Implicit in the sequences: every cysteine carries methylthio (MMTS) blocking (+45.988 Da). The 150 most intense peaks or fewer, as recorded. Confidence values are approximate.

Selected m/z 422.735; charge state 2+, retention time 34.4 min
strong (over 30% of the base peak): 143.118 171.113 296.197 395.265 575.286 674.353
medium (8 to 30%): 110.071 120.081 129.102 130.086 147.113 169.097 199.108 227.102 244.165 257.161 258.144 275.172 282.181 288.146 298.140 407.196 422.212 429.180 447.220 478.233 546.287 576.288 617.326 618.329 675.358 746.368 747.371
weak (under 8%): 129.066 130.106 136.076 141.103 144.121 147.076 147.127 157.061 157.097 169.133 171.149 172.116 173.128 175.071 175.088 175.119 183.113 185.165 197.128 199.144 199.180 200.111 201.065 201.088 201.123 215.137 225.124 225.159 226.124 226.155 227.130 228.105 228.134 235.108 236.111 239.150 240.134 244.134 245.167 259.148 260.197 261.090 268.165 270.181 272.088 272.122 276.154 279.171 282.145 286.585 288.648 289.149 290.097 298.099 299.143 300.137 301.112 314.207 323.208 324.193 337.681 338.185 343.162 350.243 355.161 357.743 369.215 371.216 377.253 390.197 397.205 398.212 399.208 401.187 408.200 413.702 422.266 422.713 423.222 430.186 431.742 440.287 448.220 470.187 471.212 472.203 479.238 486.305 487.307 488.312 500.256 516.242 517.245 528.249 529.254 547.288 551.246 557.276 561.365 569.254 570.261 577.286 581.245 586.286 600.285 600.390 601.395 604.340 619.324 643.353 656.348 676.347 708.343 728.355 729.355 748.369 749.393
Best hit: AVVPAMEK (0.99)
Share of listed intensity explained: 57%; Bond coverage: 6 of 7; Source protein: Dehydrogenase/reductase SDR family member 4 (Dhrs4, Q8VID1); Organism: Rattus norvegicus; Stretches of unproven order: A1-V2
Marked peaks:
* 147.11 = y1
* 276.15 = y2
* 407.20 = y3
* 478.23 = y4
* 575.29 = y5
* 288.15 = y5^2
* 674.35 = y6
* 337.68 = y6^2
* 171.11 = b2
* 270.18 = b3
* 129.10 = y1-H2O
* 130.09 = y1-NH3
* 258.14 = y2-H2O
* 557.28 = y5-H2O
* 656.35 = y6-H2O
* 143.12 = a2
* 141.10 = internal PA-CO
* 169.10 = internal PA
* 169.13 = internal VP-CO
* 171.15 = internal VV-CO
* 197.13 = internal VP
* 199.14 = internal VV
* 261.09 = internal ME
* 268.17 = internal VPA
* 296.20 = internal VVP
* 300.14 = internal PAM
* 399.21 = internal VPAM
* 429.18 = internal PAME
* 130.11 = y1-H2O isotope
* 144.12 = a2 isotope
* 172.12 = b2 isotope
* 259.15 = y2-H2O isotope
* 288.65 = y5^2 isotope
* 289.15 = y5^2 2nd isotope
* 338.19 = y6^2 isotope
* 408.20 = y3 isotope
* 430.19 = internal PAME isotope
* 479.24 = y4 isotope
* 576.29 = y5 isotope
* 577.29 = y5 2nd isotope
* 675.36 = y6 isotope

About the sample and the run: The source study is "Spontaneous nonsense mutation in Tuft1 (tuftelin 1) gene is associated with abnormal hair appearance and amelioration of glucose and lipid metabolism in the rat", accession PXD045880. The sample comes from Rattus norvegicus. Conditions of this sample: strain: BXH6 recombinant inbred; material: liver; genotype: wild type. The peptides result from digestion with trypsin. Instrument: Orbitrap Exploris 480, HCD.